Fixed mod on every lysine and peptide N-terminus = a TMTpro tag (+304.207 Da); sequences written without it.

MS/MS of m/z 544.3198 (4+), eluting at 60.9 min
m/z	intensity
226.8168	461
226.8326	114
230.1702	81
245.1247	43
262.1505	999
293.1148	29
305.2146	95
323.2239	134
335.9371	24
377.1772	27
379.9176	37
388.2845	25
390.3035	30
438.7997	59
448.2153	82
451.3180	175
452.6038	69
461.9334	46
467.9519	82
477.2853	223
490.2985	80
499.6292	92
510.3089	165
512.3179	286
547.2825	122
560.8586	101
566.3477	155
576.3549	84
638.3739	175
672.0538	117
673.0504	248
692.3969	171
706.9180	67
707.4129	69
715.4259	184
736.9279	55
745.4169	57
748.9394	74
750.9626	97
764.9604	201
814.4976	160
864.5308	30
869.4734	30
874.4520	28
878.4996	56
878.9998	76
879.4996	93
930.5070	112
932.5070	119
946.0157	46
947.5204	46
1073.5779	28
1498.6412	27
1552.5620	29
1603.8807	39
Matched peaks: 262.1505 [y2 +SR], 377.1772 [y3 +D], 448.2153 [y4 +A], 547.2825 [y5 +V], 745.4169 [y7 +VV], 379.9176 [b4 3+], 715.4259 [b6 2+ +YQ[Deamidated]], 477.2853 [b6 3+], 764.9604 [b7 2+ +V], 510.3089 [b7 3+], 814.4976 [b8 2+ +V], 576.3549 [b9 3+ +V], 638.3739 [b11 3+ +AD], 245.1247 [y2-NH3], 438.7997 [b2-NH3 2+], 560.8586 [b4-NH3 2+], 706.9180 [b6-NH3 2+], 293.1148 [internal YQ[Deamidated]], 305.2146 [cleaved tag]
Proposed peptides: {"KRPFYQ[Deamidated]VVVADSR": "confident"}
Modifications: deamidation on Q6
Molecular formula: C87[13C]14H162N22[15N]4O26
Calculated mass: 2173.2505 Da
Intensity explained: 46%
Cleavages seen: 7 of 12
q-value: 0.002
Measured neutral mass: 2173.250 Da

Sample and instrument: Digestion enzyme: trypsin. The instrument was Orbitrap Fusion Lumos.